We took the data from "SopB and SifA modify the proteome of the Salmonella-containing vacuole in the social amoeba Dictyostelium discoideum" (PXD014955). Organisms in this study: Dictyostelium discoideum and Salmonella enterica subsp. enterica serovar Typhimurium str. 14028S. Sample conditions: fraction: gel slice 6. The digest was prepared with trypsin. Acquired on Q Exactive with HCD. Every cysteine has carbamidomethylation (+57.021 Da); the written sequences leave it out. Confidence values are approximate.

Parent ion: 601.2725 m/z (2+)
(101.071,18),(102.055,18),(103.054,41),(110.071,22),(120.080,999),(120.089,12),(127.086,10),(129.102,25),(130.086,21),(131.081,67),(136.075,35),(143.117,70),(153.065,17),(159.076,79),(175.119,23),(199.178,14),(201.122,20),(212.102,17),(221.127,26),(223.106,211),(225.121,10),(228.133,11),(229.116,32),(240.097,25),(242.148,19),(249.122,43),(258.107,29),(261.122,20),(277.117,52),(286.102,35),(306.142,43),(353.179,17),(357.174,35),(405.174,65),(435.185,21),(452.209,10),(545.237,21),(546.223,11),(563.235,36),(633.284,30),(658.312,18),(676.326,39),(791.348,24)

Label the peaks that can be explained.
| m/z | ion |
|---|---|
| 223.106 | y2+ |
| 159.076 | b2+ |
| 306.142 | b3+ |
| 435.185 | b4+ |
| 563.235 | b5+ |
| 676.326 | b6+ |
| 791.348 | b7+ |
| 545.237 | b5-H2O+ |
| 546.223 | b5-NH3+ |
| 658.312 | b6-H2O+ |
| 131.081 | a2+ |
| 201.122 | internal LD-CO |
| 221.127 | internal TF-CO |
| 229.116 | internal LD |
| 240.097 | internal EQ-H2O |
| 242.148 | internal QL |
| 249.122 | internal TF |
| 258.107 | internal EQ |
| 277.117 | internal FE |
| 357.174 | internal QLD |
| 405.174 | internal FEQ |
| 101.071 | Imm-Q |
| 102.055 | Imm-E |
| 120.080 | Imm-F |

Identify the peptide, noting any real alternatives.
- SAFEQLDSTFG: 99%